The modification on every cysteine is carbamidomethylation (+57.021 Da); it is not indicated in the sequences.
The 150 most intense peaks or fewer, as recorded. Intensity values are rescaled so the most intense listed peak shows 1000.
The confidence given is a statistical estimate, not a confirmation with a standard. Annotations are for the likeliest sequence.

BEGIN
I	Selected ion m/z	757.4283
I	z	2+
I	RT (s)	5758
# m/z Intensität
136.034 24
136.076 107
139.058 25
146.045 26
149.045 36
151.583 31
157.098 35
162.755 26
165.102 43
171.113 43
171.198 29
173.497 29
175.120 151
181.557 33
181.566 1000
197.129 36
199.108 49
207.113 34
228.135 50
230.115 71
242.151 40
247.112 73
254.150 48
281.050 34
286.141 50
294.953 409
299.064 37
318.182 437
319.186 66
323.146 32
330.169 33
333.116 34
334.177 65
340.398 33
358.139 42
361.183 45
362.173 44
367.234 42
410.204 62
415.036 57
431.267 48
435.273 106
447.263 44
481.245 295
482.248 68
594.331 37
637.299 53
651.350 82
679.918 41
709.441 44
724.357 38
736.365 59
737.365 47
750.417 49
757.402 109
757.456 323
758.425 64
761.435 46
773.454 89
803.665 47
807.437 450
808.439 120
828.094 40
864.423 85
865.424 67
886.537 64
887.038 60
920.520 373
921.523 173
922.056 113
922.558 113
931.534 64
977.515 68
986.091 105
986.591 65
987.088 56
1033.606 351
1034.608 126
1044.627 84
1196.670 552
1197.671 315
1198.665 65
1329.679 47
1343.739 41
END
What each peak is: y1 +R at 175.120; y3 +LF at 435.273; y5 +TD at 651.350; y6 +V at 750.417; y7 +G at 807.437; y8 +L at 920.520; y9 +L at 1033.606; y10 +Y at 1196.670; b2 +FK(+42.01) at 318.182; b3 +Y at 481.245; b4 +L at 594.331; internal GV at 157.098; internal LG at 171.113; internal TDL at 330.169; internal K(+42.01)Y at 334.177; internal K(+42.01)YL at 447.263; Y immonium at 136.076; b2 isotope at 319.186; b3 isotope at 482.248; y7 isotope at 808.439; y8 isotope at 921.523; y9 isotope at 1034.608; y10 isotope at 1197.671; y10 2nd isotope at 1198.665
Candidates: {"FK(+42.01)YLLGVTDLFR": "almost certain"}
Mods: acetylation on K2
Elemental formula: C74H112N16O18
Error: +5.3 ppm
Bond coverage: 8 of 11
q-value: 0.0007
Protein: ISWI chromatin-remodeling complex ATPase ISW2 (ISW2, Q08773)
Observed mass: 1512.842 Da
Residues whose order the peaks leave open: F1-K2, T8-D9, L10-F11

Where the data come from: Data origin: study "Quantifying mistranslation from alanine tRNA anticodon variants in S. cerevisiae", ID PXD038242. The sample material stems from Saccharomyces cerevisiae. Sample conditions: material: cells; medium: medium lacking leucine and uracil. The peptides result from digestion with trypsin. Instrument used: Orbitrap Eclipse. Fragmentation used: HCD.